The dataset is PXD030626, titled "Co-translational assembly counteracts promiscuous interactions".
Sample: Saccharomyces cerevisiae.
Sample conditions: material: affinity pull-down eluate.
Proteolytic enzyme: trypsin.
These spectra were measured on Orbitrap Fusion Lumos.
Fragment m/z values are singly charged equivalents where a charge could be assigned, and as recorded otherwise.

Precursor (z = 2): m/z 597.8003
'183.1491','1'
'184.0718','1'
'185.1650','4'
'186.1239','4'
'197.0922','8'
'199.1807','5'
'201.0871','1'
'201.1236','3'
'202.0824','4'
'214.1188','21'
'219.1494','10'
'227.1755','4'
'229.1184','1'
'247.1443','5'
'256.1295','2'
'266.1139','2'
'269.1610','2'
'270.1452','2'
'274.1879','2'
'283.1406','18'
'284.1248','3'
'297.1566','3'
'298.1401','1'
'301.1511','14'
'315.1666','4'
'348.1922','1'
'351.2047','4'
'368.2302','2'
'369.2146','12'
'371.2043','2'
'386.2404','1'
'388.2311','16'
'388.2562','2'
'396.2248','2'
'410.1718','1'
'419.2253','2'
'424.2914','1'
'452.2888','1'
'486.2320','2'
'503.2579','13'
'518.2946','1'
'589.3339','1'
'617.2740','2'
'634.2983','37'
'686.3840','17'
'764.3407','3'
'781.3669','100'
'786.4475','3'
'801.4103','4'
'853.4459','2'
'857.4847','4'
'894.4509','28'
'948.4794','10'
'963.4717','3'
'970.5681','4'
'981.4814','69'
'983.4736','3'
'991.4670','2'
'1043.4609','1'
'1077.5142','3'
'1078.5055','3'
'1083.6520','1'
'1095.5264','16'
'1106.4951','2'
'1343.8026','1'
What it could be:
- VNSLFMDNVR: very strong
Modifications: none
Monoisotopic mass: 1193.5863 Da
Precursor error: -0.2 ppm
Explained intensity: 76%
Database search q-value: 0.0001
Protein: Intermembrane lipid transfer protein VPS13 (VPS13, Q07878)
Position in protein: 2800-2809
Protein's organism: Saccharomyces cerevisiae
Observed mass: 1193.586 Da
Residues the ladder does not order: V9-R10
Peak labels:
internal NS-18	184.0718
a2	186.1239
b2-17	197.0922
internal SL	201.1236
internal NS	202.0824
b2	214.1188
y2	274.1879
b3-18	283.1406
b3-17	284.1248
internal NSL-18	297.1566
b3	301.1511
internal NSL	315.1666
internal SLF	348.1922
y3-17	371.2043
y3	388.2311
b4-18	396.2248
y4-17	486.2320
y4	503.2579
y5-17	617.2740
y5	634.2983
y6-17	764.3407
y6	781.3669
y7	894.4509
y8-18	963.4717
y8	981.4814
y9-18	1077.5142
y9-17	1078.5055
y9	1095.5264